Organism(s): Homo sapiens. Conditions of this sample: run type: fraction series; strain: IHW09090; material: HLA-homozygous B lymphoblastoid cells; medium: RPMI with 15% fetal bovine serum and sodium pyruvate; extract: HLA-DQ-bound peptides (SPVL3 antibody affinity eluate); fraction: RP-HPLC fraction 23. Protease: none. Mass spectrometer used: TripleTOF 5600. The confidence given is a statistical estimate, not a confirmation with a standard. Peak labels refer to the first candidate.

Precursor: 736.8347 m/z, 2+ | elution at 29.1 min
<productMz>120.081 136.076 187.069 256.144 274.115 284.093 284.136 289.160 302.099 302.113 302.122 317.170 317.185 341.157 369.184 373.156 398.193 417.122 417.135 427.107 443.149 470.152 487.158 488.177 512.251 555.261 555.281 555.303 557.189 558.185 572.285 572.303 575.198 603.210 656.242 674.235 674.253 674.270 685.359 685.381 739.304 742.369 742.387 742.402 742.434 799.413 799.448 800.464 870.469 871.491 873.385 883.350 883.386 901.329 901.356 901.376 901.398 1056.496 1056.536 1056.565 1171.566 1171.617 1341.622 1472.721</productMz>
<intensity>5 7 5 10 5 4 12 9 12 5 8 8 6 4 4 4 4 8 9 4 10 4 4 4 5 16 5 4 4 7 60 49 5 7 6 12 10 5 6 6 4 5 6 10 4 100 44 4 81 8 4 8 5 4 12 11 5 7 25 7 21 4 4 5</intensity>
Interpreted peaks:
284.09  b3-H2O
289.16  y3
302.10  b3
302.11  internal DW
417.12  b4
488.18  internal GEDW
555.26  y5-NH3
572.29  y5
603.21  b5
656.24  b6-H2O
674.24  b6
685.38  y6
742.40  y7
799.41  y8
870.47  y9
883.35  b9-H2O
901.38  b9
1056.54  y10
1171.57  y11
Putative peptide: DGEDWAGGLPWGGR (confidence 0.99)
Modifications: none | Share of listed intensity explained: 54% | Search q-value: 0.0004 | Source protein: Interleukin-21 receptor (IL21R, Q9HBE5) | Location: 455-468 | Stretches of unproven order: D1-E3, P10-W11, G12-R14